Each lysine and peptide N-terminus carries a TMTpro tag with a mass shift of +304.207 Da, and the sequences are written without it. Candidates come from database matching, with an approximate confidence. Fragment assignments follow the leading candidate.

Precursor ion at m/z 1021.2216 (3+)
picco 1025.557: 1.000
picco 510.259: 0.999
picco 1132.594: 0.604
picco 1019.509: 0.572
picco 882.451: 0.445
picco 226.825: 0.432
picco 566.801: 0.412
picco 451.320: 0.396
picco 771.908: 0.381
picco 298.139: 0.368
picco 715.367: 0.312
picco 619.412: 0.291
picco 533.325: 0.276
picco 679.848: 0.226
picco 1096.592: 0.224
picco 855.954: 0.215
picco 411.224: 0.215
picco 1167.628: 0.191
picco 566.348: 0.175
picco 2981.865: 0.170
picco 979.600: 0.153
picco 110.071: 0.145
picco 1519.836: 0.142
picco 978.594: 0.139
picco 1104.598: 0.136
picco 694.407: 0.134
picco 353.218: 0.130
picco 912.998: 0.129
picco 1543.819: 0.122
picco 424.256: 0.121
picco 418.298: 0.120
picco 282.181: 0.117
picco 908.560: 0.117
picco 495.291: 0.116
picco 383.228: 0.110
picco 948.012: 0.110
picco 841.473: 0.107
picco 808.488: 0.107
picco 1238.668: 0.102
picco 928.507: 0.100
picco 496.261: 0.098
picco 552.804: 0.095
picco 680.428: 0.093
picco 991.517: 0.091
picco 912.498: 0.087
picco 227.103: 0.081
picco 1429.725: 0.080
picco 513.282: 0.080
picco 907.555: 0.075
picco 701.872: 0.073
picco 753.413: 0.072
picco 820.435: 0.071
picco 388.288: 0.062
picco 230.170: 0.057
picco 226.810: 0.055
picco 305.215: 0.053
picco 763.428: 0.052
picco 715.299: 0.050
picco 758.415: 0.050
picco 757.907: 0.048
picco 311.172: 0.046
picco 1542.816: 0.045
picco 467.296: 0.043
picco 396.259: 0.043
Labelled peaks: 451.320 is y(1), 566.348 is y(2), 694.407 is y(3), 841.473 is y(4), 928.507 is y(5), 1025.557 is y(6), 513.282 is y(6)(2+), 1096.592 is y(7), 1167.628 is y(8), 1238.668 is y(9), 1519.836 is y(12), 418.298 is b(1), 533.325 is b(2), 753.413 is b(4), 882.451 is b(5), 1019.509 is b(6), 510.259 is b(6)(2+), 1132.594 is b(7), 566.801 is b(7)(2+), 679.848 is b(9)(2+), 1429.725 is b(10), 715.367 is b(10)(2+), 1542.816 is b(11), 771.908 is b(11)(2+), 820.435 is b(12)(2+), 855.954 is b(13)(2+), 912.498 is b(14)(2+), 948.012 is b(15)(2+), 991.517 is a(6), 1104.598 is a(7), 227.103 is internal PE, 282.181 is internal ALP, 298.139 is internal PEA, 311.172 is internal AAAP, 353.218 is internal ALPA, 411.224 is internal IPEA, 424.256 is internal PALAA, 495.291 is internal PALAAA, 110.071 is immonium H, 305.215 is intact tag, 912.998 is b(14)(2+) M+1
What it could be:
  LN(+0.98)GYEHIPEALPALAAAPSFQDK	99%
Mods: deamidation on N2; Molecular formula: C128[13C]14H219N29[15N]4O41; Calculated mass: 3060.6417 Da; Mass error: +0.4 ppm; Matched intensity: 79%; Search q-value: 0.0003; From protein: Phenylalanine--tRNA ligase beta subunit (pheT, Q6MMJ1); Species: Bdellovibrio bacteriovorus; Residues the ladder does not order: G3-Y4, P8-E9

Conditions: Digestion of the proteins employed trypsin. Acquisition was done on Orbitrap Fusion Lumos.